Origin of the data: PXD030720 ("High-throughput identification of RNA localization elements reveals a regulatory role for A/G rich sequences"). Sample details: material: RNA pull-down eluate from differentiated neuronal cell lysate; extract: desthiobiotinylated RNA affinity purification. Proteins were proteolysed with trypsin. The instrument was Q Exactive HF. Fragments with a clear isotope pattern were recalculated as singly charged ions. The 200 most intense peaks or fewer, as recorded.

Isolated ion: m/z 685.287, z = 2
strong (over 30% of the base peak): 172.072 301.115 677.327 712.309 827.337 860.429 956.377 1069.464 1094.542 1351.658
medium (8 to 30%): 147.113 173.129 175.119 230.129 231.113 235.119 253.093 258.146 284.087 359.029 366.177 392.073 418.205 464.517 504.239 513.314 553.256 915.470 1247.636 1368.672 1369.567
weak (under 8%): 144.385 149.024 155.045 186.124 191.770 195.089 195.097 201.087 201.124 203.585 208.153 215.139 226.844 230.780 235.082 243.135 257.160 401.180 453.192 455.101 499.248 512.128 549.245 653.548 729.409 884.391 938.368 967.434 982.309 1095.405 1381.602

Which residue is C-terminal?
Arginine, R.

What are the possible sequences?
NGELEDYMNER [very high]

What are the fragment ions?
956.377	y7
1069.464	y8
827.337	y6
301.115	b3
172.072	b2
712.309	y5
175.119	y1
284.087	b3-NH3
1369.567	prec
418.205	y3
938.368	y7-H2O
549.245	y4
401.180	y3-NH3
243.135	internal EL
215.139	internal EL-CO
155.045	b2-NH3

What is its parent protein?
DNA repair protein XRCC1 (Xrcc1, Q60596), residues 568 to 578.

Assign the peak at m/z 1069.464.
Peak m/z 1069.464 -> y8: the last 8 residues (LEDYMNER), charge 1+.